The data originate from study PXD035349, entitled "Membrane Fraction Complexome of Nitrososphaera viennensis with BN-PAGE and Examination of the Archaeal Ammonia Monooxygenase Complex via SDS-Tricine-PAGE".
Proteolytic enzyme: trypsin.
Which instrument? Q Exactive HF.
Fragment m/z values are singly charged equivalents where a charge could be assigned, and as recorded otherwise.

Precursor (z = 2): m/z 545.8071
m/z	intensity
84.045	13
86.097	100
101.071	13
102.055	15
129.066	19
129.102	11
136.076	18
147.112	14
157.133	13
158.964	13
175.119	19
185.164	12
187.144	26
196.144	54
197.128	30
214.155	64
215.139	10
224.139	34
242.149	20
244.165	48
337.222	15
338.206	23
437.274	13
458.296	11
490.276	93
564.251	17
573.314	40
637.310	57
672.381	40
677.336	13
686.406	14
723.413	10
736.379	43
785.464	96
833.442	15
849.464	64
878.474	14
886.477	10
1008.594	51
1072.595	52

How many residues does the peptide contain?
Its length is 9 residues.

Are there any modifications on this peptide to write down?
Yes, specifically oxidation on M5.

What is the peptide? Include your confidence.
QILVM[+15.9949]PFAR, probability 99%

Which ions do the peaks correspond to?
175.119 is y1, 490.276 is y4, 637.310 is y5, 736.379 is y6, 849.464 is y7, 242.149 is b2, 573.314 is y5-CH4SO, 672.381 is y6-CH4SO, 785.464 is y7-CH4SO, 224.139 is b2-H2O, 337.222 is b3-H2O, 338.206 is b3-NH3, 437.274 is b4-NH3, 101.071 is a1, 214.155 is a2, 84.045 is immonium Q-NH3, 86.097 is immonium L/I